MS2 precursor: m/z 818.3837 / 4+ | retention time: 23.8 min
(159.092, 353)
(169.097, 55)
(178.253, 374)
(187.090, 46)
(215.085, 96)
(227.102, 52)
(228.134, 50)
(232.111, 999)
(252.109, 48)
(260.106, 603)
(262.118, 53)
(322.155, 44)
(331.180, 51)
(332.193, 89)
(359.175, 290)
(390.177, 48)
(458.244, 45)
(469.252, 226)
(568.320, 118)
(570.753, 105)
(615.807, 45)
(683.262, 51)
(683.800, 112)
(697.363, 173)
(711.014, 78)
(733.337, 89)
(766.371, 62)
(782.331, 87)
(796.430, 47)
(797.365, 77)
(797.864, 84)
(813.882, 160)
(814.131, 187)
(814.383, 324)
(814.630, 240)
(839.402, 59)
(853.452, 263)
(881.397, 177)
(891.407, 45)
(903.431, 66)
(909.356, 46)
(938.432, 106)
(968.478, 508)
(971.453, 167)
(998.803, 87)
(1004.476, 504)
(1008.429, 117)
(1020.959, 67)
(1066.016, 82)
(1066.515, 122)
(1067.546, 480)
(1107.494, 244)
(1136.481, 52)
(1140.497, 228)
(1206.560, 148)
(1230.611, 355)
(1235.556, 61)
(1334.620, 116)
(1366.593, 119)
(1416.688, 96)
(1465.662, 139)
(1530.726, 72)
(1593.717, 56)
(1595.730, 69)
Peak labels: 332.193 y3 +NAK | 469.252 y4 +H | 568.320 y5 +V | 697.363 y6 +E | 796.430 y7 +V | 853.452 y8 +G | 968.478 y9 +D | 1067.546 y10 +V | 1230.611 y11 +Y | 615.807 y11²⁺ | 1416.688 y12 +W | 1530.726 y13 +N | 839.402 y14²⁺ +F | 903.431 y15²⁺ +Q | 1066.016 y18²⁺ +PEV | 711.014 y18³⁺ | 938.432 y24³⁺ | 971.453 y25³⁺ +V | 1004.476 y26³⁺ +V | 260.106 b2 +C[+57.0215]V | 359.175 b3 +V | 458.244 b4 +V | 1140.497 b10 | 570.753 b10²⁺ | 1366.593 b12 +PE | 683.800 b12²⁺ | 1465.662 b13 +V | 733.337 b13²⁺ | 1593.717 b14 +Q | 797.365 b14²⁺ | 1020.959 b17²⁺ +FNW | 232.111 a2 | 331.180 a3 | 813.882 precursor-H2O⁴⁺ | 814.131 precursor-NH3⁴⁺ | 227.102 int. PE | 228.134 int. VQ | 252.109 int. HN | 262.118 int. FN | 390.177 int. QFN | 159.092 imm. W | 797.864 b14²⁺ isotope | 814.383 precursor-NH3⁴⁺ isotope | 814.630 precursor-NH3⁴⁺ 2nd isotope | 1066.515 y18²⁺ isotope
Ranked matches:
- C[+57.0215]VVVDVSHEDPEVQFNWYVDGVEVHNAK, near certain
Elemental formula: C145H212N38O47S
Monoisotopic mass: 3269.5088 Da
Error: -0.9 ppm
Share of listed intensity explained: 81%
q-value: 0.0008
From protein: Immunoglobulin heavy constant gamma 2 (IGHG2, P01859)
Precursor neutral mass: 3269.506 Da
Specificity: one end was not made by the enzyme

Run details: Sample: Homo sapiens. Recorded for this sample: material: blood plasma IgG; clinical group: healthy control. Proteolysis was carried out with trypsin. Instrument: Orbitrap Fusion Lumos; fragmentation: HCD.